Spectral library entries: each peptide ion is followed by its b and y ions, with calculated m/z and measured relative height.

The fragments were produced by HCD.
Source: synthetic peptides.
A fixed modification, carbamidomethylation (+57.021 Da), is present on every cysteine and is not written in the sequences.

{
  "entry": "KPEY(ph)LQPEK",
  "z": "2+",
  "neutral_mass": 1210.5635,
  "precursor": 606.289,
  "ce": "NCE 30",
  "peak_list": [[147.113, 340, "y1"], [226.155, 190, "b2"], [276.155, 100, "y2"], [355.198, 160, "b3"], [373.208, 999, "y3"], [420.189, 60, "b6²⁺"], [468.715, 10, "b7²⁺"], [501.267, 40, "y4"], [533.236, 50, "b8²⁺"], [542.242, 969, "y8²⁺"], [614.351, 50, "y5"], [839.370, 569, "b6"], [857.380, 150, "y6"], [936.423, 20, "b7"], [986.423, 140, "y7"], [1065.465, 200, "b8"], [1083.476, 589, "y8"]]
}

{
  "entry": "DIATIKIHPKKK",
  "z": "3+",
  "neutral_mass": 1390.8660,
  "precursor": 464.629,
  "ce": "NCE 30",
  "peak_list": [[147.113, 60, "y1"], [229.118, 220, "b2"], [250.681, 30, "y4²⁺"], [275.208, 80, "y2"], [300.155, 30, "b3"], [403.303, 10, "y3"], [439.800, 90, "y7²⁺"], [496.342, 120, "y8²⁺"], [500.355, 180, "y4"], [546.866, 230, "y9²⁺"], [582.385, 999, "y10²⁺"], [637.414, 100, "y5"], [750.498, 70, "y6"], [878.593, 50, "y7"], [991.677, 20, "y8"]]
}

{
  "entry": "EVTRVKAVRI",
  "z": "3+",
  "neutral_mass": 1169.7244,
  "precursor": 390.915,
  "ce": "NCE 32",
  "peak_list": [[132.102, 10, "y1"], [229.118, 20, "b2"], [288.203, 70, "y2"], [293.705, 20, "y5²⁺"], [357.219, 20, "b6²⁺"], [387.271, 220, "y3"], [421.290, 100, "y7²⁺"], [458.309, 999, "y4"], [471.814, 819, "y8²⁺"], [486.267, 20, "b4"], [520.322, 60, "b9²⁺"], [521.348, 280, "y9²⁺"], [586.404, 210, "y5"], [685.472, 80, "y6"]]
}

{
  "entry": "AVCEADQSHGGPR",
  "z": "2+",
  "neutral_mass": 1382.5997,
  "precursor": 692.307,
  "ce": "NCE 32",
  "peak_list": [[171.113, 170, "b2"], [175.119, 20, "y1"], [272.172, 60, "y2"], [329.193, 110, "y3"], [331.143, 240, "b3"], [369.686, 10, "y7²⁺"], [386.215, 290, "y4"], [427.199, 20, "y8²⁺"], [460.186, 80, "b4"], [462.718, 90, "y9²⁺"], [523.274, 210, "y5"], [527.239, 50, "y10²⁺"], [531.223, 40, "b5"], [607.254, 999, "y11²⁺"], [610.306, 280, "y6"], [646.250, 40, "b6"], [656.789, 140, "y12²⁺"], [738.364, 340, "y7"], [853.391, 440, "y8"], [861.341, 20, "b8"], [924.428, 539, "y9"], [998.400, 30, "b9"], [1053.471, 400, "y10"], [1055.421, 30, "b10"], [1112.443, 20, "b11"], [1213.501, 360, "y11"]]
}

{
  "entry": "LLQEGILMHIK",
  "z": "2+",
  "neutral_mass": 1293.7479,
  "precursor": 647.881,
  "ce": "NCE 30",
  "peak_list": [[147.113, 247, "y1"], [227.175, 483, "b2"], [260.197, 168, "y2"], [321.194, 11, "y5²⁺"], [355.234, 314, "b3"], [397.256, 370, "y3"], [406.247, 34, "y7²⁺"], [484.277, 101, "b4"], [518.286, 11, "b9²⁺"], [528.296, 415, "y4"], [534.797, 359, "y9²⁺"], [541.298, 79, "b5"], [591.339, 337, "y10²⁺"], [641.380, 685, "y5"], [654.382, 56, "b6"], [754.464, 146, "y6"], [767.466, 22, "b7"], [811.486, 999, "y7"], [940.528, 999, "y8"], [1035.566, 101, "b9"], [1068.587, 629, "y9"], [1148.650, 45, "b10"], [1181.671, 79, "y10"]]
}

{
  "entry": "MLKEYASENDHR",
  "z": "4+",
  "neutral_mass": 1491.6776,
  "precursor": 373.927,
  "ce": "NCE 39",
  "peak_list": [[156.593, 60, "y2²⁺"], [175.119, 470, "y1"], [214.106, 20, "y3²⁺"], [271.128, 30, "y4²⁺"], [312.178, 999, "y2"], [335.649, 20, "y5²⁺"], [379.165, 80, "y6²⁺"], [414.683, 20, "y7²⁺"], [427.205, 80, "y3"], [502.269, 20, "b4"], [541.248, 180, "y4"], [670.290, 80, "y5"], [757.322, 110, "y6"], [828.359, 80, "y7"], [991.423, 10, "y8"]]
}

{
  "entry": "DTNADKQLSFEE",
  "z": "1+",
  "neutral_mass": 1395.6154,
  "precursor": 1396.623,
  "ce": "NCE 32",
  "peak_list": [[217.082, 150, "b2"], [331.125, 519, "b3"], [402.162, 679, "b4"], [424.171, 40, "y3"], [511.203, 20, "y4"], [517.189, 470, "b5"], [624.288, 30, "y5"], [645.284, 200, "b6"], [773.342, 999, "b7"], [880.441, 160, "y7"], [886.427, 330, "b8"], [973.458, 120, "b9"], [995.468, 50, "y8"], [1066.505, 30, "y9"], [1120.527, 50, "b10"], [1249.570, 50, "b11"]]
}

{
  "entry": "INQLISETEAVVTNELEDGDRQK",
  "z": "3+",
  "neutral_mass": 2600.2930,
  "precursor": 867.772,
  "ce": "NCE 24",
  "peak_list": [[147.113, 10, "y1"], [228.134, 133, "b2"], [356.193, 367, "b3"], [431.272, 20, "y3"], [469.277, 265, "b4"], [582.361, 102, "b5"], [603.321, 41, "y5"], [652.807, 10, "y11²⁺"], [702.342, 31, "y12²⁺"], [718.348, 10, "y6"], [751.876, 20, "y13²⁺"], [787.394, 61, "y14²⁺"], [851.916, 71, "y15²⁺"], [902.440, 153, "y16²⁺"], [966.961, 184, "y17²⁺"], [1010.477, 999, "y18²⁺"], [1067.019, 785, "y19²⁺"], [1123.561, 418, "y20²⁺"], [1187.590, 194, "y21²⁺"], [1244.612, 41, "y22²⁺"], [1297.700, 20, "b12"], [1304.608, 20, "y11"], [1403.676, 31, "y12"]]
}

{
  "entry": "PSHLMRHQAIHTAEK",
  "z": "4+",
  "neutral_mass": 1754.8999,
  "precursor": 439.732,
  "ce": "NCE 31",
  "peak_list": [[147.113, 765, "y1"], [185.092, 298, "b2"], [224.624, 32, "y4²⁺"], [276.155, 330, "y2"], [293.153, 319, "y5²⁺"], [322.151, 64, "b3"], [329.836, 223, "b8³⁺"], [347.193, 489, "y3"], [353.515, 138, "b9³⁺"], [361.692, 53, "b6²⁺"], [430.221, 191, "b7²⁺"], [435.235, 680, "b4"], [436.896, 266, "b11³⁺"], [441.231, 159, "y11³⁺"], [448.240, 797, "y4"], [449.243, 223, "y8²⁺"], [470.579, 159, "b12³⁺"], [478.926, 308, "y12³⁺"], [494.251, 723, "b8²⁺"], [517.773, 42, "y9²⁺"], [524.612, 744, "y13³⁺"], [529.769, 999, "b9²⁺"], [537.272, 223, "b14³⁺"], [553.623, 850, "y14³⁺"], [585.299, 531, "y5"], [586.311, 584, "b10²⁺"], [654.841, 181, "b11²⁺"], [661.343, 553, "y11²⁺"], [698.383, 53, "y6"], [717.885, 861, "y12²⁺"], [722.377, 42, "b6"], [769.420, 106, "y7"]]
}

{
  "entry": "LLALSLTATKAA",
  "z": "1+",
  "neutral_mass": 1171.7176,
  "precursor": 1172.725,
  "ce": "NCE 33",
  "peak_list": [[227.175, 360, "b2"], [289.187, 310, "y3"], [298.213, 999, "b3"], [390.235, 240, "y4"], [411.297, 220, "b4"], [461.272, 250, "y5"], [498.329, 659, "b5"], [562.320, 589, "y6"], [611.413, 200, "b6"], [675.404, 180, "y7"], [712.460, 330, "b7"], [762.436, 330, "y8"], [783.497, 240, "b8"], [875.520, 130, "y9"], [884.545, 270, "b9"], [946.557, 150, "y10"], [1012.640, 160, "b10"], [1083.677, 989, "b11"]]
}